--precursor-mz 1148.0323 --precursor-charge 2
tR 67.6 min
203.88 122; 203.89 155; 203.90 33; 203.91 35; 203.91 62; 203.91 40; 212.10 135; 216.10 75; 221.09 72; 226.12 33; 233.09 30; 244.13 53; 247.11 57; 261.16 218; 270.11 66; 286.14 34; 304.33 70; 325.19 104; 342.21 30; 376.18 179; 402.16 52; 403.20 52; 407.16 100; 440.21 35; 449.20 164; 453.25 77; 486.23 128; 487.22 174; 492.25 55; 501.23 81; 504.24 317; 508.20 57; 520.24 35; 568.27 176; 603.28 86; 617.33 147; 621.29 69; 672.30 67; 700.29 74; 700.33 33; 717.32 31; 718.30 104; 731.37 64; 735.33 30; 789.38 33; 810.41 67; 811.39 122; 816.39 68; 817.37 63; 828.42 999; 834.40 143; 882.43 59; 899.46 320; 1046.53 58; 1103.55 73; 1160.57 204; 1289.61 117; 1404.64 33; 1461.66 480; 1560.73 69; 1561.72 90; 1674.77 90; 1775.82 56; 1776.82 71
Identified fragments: 261.16 is y2 +NK; 376.18 is y3 +D; 504.24 is y4 +Q; 617.33 is y5 +I; 731.37 is y6 +N; 828.42 is y7 +P; 899.46 is y8 +A; 1046.53 is y9 +F; 1103.55 is y10 +G; 1160.57 is y11 +G; 1289.61 is y12 +E; 1404.64 is y13 +D; 1461.66 is y14 +G; 1560.73 is y15 +V; 1674.77 is y16 +N; 1775.82 is y17 +T; 221.09 is b2 +YG; 449.20 is b4 +ID; 520.24 is b5 +A; 621.29 is b6 +T; 735.33 is b7 +N; 834.40 is b8 +V; 244.13 is y2-NH3; 486.23 is y4-H2O; 487.22 is y4-NH3; 810.41 is y7-H2O; 811.39 is y7-NH3; 882.43 is y8-NH3; 603.28 is b6-H2O; 717.32 is b7-H2O; 718.30 is b7-NH3; 816.39 is b8-H2O; 817.37 is b8-NH3; 492.25 is a5; 212.10 is internal PN; 216.10 is internal TN; 286.14 is internal GID; 325.19 is internal PNI; 402.16 is internal DATN; 453.25 is internal PNIQ; 568.27 is internal PNIQD; 1561.72 is y15 M+1; 1776.82 is y17 M+1
Rank 1: YGIDATNVGDEGGFAPNIQDNK [very high]
Chemical formula: C98H147N27O37; Explained intensity: 82%; Backbone bonds with an ion: 18 of 21; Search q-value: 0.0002; Neutral mass: 2294.050 Da

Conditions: Protease for the digest: trypsin. MS used: Q Exactive.